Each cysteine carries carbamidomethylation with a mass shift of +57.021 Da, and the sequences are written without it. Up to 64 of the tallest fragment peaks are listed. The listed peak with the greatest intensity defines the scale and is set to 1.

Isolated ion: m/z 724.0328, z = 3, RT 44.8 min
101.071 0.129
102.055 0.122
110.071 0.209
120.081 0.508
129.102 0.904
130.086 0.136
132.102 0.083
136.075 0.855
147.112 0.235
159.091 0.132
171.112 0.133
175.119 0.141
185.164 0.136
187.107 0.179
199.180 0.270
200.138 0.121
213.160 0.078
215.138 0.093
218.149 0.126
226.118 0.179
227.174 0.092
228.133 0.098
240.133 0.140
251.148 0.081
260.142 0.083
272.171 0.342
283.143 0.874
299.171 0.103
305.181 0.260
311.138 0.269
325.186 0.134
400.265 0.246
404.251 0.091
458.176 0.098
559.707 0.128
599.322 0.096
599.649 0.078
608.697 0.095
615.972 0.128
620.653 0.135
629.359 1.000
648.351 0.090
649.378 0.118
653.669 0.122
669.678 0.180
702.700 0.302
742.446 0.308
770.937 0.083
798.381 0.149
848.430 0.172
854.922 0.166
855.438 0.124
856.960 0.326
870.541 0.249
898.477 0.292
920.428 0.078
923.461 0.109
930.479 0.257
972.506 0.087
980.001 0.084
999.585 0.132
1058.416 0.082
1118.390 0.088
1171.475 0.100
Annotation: y6 (629.359) | y1-18 (129.102) | a2 (283.143) | imm Y (136.075) | imm F (120.081) | y16^2+ (856.960) | y7 (742.446) | p-64^3+ (702.700) | y17-64^2+ (898.477) | b2 (311.138) | y3 (305.181) | y17^2+ (930.479) | y8 (870.541) | y1 (147.112) | y18^3+ (669.678) | VS internal (187.107) | PQ internal (226.118) | y1-17 (130.086) | y17^3+ (620.653) | PQV internal (325.186) | y9 (999.585) | imm Q (101.071) | y2 (218.149) | imm E (102.055) | y2-18 (200.138) | y12^2+ (649.378) | GQL internal (299.171) | b3 (458.176) | QV internal (228.133) | y4 (404.251) | y14^2+ (770.937) | b9 (1058.416)
Proposed sequence: YFM[Oxidation]GDKDGQLEKLPQVSAK [99%]
PTMs: oxidation on M3; Molecular formula: C96H152N24O31S; Theoretical neutral mass: 2169.0776 Da; Mass error: -0.5 ppm; Backbone bonds with an ion: 14 of 18; Protein: A-kinase anchor protein 4 (AKAP4, Q5JQC9); Residues: 792-810; Species: Homo sapiens; Stretches of unproven order: G4-D5, K6-D7, G8-Q9, P14-Q15

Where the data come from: Sample organism: Homo sapiens. Experimental condition: material: ejaculated spermatozoa. Note that fragmentation was by HCD.